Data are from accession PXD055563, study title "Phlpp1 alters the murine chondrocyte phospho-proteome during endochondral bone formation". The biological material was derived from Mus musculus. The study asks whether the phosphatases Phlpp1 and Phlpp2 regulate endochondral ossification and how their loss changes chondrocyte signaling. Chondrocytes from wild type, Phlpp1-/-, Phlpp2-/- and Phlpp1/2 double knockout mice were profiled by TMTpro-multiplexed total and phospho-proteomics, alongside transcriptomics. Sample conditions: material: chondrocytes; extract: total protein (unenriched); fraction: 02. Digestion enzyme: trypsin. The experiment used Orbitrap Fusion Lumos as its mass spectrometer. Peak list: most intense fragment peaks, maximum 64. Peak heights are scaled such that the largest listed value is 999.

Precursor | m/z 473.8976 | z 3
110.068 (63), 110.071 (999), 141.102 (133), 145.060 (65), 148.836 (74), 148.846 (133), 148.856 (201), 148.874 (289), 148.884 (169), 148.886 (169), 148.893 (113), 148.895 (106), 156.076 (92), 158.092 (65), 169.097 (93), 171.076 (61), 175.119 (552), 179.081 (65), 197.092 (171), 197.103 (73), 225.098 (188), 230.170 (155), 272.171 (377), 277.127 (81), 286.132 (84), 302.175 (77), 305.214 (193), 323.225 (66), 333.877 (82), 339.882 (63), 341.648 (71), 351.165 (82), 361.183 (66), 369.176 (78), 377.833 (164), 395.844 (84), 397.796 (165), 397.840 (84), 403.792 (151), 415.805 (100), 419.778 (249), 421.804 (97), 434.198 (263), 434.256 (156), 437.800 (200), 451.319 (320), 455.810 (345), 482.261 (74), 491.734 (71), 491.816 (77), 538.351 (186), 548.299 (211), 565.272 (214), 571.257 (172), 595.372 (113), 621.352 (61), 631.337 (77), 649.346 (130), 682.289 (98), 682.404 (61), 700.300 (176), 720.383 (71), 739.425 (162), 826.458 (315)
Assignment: [TMTpro]-ENTAEHSGDR
Confidence: confident
Other candidates: -
Monoisotopic mass: 1418.6711 Da | Precursor mass error: -0.1 ppm | Share of listed intensity explained: 35% | Organism: Mus musculus | Measured neutral mass: 1418.671 Da
Labelled peaks:
* 110.071 = immonium H
* 158.092 = y1-NH3
* 175.119 = y1
* 277.127 = y5-H2O++
* 286.132 = y5++
* 305.214 = tag ion
* 341.648 = y6-H2O++
* 434.198 = y4
* 434.256 = b1
* 548.299 = b2
* 571.257 = y5
* 621.352 = a3
* 631.337 = b3-H2O
* 649.346 = b3
* 682.289 = y6-H2O
* 700.300 = y6
* 720.383 = b4